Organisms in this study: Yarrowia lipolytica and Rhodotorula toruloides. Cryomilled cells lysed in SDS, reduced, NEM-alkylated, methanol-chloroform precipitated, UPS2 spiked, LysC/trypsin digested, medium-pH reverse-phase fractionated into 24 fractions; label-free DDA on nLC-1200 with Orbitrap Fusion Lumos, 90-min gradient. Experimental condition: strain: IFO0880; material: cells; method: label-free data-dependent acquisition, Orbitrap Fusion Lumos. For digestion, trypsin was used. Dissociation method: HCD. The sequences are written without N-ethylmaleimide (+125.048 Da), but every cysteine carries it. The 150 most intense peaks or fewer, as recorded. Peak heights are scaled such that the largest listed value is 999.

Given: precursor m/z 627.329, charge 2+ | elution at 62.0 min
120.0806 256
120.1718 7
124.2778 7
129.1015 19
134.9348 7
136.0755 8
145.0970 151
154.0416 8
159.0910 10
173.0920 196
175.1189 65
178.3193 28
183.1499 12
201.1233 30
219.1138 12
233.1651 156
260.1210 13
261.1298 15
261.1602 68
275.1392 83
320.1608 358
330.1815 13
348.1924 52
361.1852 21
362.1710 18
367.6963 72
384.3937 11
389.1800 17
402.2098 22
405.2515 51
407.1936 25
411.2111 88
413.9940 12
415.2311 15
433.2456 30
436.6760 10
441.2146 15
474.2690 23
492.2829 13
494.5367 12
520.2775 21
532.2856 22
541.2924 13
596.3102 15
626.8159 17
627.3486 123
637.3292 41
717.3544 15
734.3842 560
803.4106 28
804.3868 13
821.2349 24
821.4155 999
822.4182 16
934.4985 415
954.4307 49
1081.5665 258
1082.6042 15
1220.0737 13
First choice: TAFISPYLADR [firm, 99%]
Formula: C58H88N14O17 | Monoisotopic mass: 1252.6452 Da | Explained intensity: 88% | Bonds covered: 8 of 10 | Measured neutral mass: 1252.643 Da | Stretches of unproven order: T1-A2, A9-D10
Ion assignments: 120.08 [Imm-F] | 136.08 [Imm-Y] | 145.10 [a2] | 173.09 [b2] | 175.12 [y1] | 201.12 [internal-IS] | 219.11 [internal-AF] | 233.17 [internal-FI-CO] | 261.16 [internal-FI] | 320.16 [b3] | 330.18 [internal-FIS-H2O] | 348.19 [internal-FIS] | 361.19 [y3] | 367.70 [y6²⁺] | 402.21 [y7-H2O²⁺] | 405.25 [a4] | 411.21 [y7²⁺] | 415.23 [b4-H2O] | 433.25 [b4] | 474.27 [y4] | 492.28 [a5] | 520.28 [b5] | 532.29 [y9-H2O²⁺] | 541.29 [y9²⁺] | 637.33 [y5] | 717.35 [y6-NH3] | 734.38 [y6] | 803.41 [y7-H2O] | 804.39 [y7-NH3] | 821.42 [y7] | 822.42 [y7 M+1] | 934.50 [y8] | 1081.57 [y9]